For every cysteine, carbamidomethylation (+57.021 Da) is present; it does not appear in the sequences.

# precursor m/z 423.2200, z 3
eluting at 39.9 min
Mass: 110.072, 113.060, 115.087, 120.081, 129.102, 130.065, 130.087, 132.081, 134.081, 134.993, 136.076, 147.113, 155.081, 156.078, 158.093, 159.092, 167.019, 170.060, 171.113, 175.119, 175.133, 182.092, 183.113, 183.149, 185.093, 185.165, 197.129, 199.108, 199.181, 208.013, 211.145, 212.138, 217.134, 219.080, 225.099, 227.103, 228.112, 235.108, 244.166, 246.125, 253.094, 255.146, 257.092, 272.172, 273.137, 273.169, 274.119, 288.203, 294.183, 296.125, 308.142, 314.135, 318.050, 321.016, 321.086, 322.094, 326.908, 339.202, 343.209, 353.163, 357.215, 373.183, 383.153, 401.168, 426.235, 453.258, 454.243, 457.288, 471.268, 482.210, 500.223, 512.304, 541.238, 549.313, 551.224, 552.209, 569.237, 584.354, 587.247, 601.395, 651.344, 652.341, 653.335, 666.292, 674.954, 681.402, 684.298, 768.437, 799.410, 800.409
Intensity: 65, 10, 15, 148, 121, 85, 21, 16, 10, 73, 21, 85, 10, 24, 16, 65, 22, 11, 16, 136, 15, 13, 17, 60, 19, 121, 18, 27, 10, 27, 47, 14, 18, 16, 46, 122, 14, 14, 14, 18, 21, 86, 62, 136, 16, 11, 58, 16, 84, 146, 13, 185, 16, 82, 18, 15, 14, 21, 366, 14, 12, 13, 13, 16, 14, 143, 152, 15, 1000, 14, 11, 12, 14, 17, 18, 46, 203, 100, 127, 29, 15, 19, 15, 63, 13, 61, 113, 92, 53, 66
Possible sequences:
* WSPESPLQAPR | 0.99
Formula: C57H86N16O17
Calculated monoisotopic mass: 1266.6357 Da
Matched intensity: 66%
Protein's organism: Homo sapiens
Neutral mass: 1266.638 Da
Labelled peaks: 158.093 = y1-NH3, 159.092 = immonium W, 175.119 = y1, 183.149 = internal PL-CO, 185.093 = internal SP, 199.108 = internal PE-CO, 211.145 = internal PL, 227.103 = internal PE, 246.125 = a2, 255.146 = y2-NH3, 272.172 = y2, 274.119 = b2, 296.125 = internal SPE-H2O, 314.135 = internal SPE, 339.202 = internal PLQ, 343.209 = y3, 353.163 = b3-H2O, 401.168 = internal SPES, 426.235 = internal SPLQ, 453.258 = y4-H2O, 454.243 = y4-NH3, 471.268 = y4, 569.237 = b5-H2O, 584.354 = y5, 587.247 = b5, 666.292 = b6-H2O, 681.402 = y6, 684.298 = b6, 768.437 = y7

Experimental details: Organism(s): Homo sapiens. Digestion protease: trypsin. Dissociation method: HCD.